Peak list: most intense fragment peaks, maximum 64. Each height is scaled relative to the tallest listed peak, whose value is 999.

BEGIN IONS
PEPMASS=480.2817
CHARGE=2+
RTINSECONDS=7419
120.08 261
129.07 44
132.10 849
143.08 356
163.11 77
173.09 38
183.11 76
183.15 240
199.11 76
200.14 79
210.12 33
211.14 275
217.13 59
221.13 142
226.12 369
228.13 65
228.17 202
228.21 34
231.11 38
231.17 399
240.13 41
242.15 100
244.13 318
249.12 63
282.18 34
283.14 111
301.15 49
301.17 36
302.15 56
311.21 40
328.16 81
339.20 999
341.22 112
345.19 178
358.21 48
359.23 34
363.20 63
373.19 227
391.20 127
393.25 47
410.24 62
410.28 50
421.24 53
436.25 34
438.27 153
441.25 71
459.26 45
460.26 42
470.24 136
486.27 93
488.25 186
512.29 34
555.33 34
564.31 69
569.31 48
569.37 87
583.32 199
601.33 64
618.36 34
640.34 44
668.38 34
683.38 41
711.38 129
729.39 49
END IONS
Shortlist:
#1 AATFPLQVL	0.99
Modified residues: none
Chemical formula: C46H74N10O12
Theoretical neutral mass: 958.5488 Da
Precursor error: +0.1 ppm
Bond coverage: 7 of 8
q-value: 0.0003
Species: Homo sapiens
Neutral mass: 958.549 Da
Residues the ladder does not order: none
Annotation:
- y1, 132.10
- y2, 231.17
- y3, 359.23
- y5, 569.37
- b2, 143.08
- b3, 244.13
- b4, 391.20
- b5, 488.25
- b6, 601.33
- b7, 729.39
- y3-18, 341.22
- b3-18, 226.12
- b4-18, 373.19
- b5-18, 470.24
- b6-18, 583.32
- b7-18, 711.38
- a4, 363.20
- a5, 460.26
- internal AT, 173.09
- internal PL-28, 183.15
- internal QV-28, 200.14
- internal PL, 211.14
- internal TF-28, 221.13
- internal QV, 228.13
- internal TF-18, 231.11
- internal LQ, 242.15
- internal TF, 249.12
- internal PLQ, 339.20
- internal FPL, 358.21
- internal PLQV, 438.27
- internal TFPL, 459.26
- internal FPLQ, 486.27
- Imm-F, 120.08

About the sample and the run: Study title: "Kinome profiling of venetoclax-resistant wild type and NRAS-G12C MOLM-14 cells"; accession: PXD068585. Sample from Homo sapiens. Sample details: strain: MOLM-14; material: cells; genotype: NRAS G12C; extract: multiplexed kinase inhibitor bead enrichment. Proteolysis was carried out with trypsin. The instrument in this experiment was Q Exactive HF; ions were fragmented by HCD.